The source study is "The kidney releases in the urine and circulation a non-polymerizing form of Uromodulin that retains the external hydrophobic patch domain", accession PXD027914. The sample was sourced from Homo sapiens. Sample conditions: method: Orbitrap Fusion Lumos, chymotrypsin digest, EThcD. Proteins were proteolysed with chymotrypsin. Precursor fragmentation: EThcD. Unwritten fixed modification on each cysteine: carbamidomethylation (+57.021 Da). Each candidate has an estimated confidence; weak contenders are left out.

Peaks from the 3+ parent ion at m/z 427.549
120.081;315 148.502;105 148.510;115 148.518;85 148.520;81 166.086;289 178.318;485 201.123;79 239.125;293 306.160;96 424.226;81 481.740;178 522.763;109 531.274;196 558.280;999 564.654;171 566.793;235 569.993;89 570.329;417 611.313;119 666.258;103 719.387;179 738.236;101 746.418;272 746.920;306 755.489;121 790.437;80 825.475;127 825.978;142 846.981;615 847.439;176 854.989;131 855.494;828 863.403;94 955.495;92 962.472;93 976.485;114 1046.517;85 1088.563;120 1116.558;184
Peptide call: KCLKDGAGDVAF
Chance of being right: 0.99
Runners-up: none
Modifications: only the fixed ones
Molecular formula: C55H89N15O18S
Theoretical neutral mass: 1279.6231 Da
Bonds covered: 7 of 11
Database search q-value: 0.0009
Protein: Serotransferrin (TF, P02787)
Taxon: Homo sapiens
Precursor neutral mass: 1279.625 Da
Residues whose order the peaks leave open: K1-C2, K4-G6, A7-G8
Explained peaks:
  166.086 y1
  863.403 z9
  976.485 z10
  522.763 b10^2
  558.280 b11^2
  306.160 c2
  719.387 c6
  847.439 c8
  424.226 c8^2
  962.472 c9
  481.740 c9^2
  531.274 c10^2
  566.793 c11^2
  120.081 imm(F)